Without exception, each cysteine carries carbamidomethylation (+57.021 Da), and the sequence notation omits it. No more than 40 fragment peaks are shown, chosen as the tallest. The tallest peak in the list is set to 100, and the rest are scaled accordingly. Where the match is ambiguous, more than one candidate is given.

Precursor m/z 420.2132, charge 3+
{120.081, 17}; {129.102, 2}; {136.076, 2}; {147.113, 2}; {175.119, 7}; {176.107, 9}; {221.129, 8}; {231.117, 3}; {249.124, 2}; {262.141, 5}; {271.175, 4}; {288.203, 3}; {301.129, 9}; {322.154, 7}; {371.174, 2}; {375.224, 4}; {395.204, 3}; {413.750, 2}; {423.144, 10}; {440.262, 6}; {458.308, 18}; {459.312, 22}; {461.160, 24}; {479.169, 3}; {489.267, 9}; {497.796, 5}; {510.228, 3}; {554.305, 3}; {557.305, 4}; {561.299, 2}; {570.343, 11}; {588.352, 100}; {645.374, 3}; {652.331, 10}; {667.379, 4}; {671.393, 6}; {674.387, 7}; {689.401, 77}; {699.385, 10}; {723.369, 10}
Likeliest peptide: YHCPIVNLDK 90%
Modified residues: only the fixed ones | Chemical formula: C56H87N15O16S | Error: +0.1 ppm | Intensity explained: 13% | Measured neutral mass: 1257.618 Da | Residues whose order the peaks leave open: Y1-H2, P4-V6
Fragment assignments:
461.16	b3
489.27	y4
301.13	b2
262.14	y2
375.22	y3
129.10	y1-H2O
147.11	y1
136.08	immonium Y

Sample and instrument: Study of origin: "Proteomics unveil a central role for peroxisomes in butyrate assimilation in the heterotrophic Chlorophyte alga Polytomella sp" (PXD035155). The sample originates from Polytomella sp. SAG 198.80. Sample details: strain: SAG 198.80; material: cells; medium: HBP medium with butyrate (1 gC/L); time: exponential growth phase. Protease for the digest: trypsin. For these measurements the instrument was Q Exactive HF.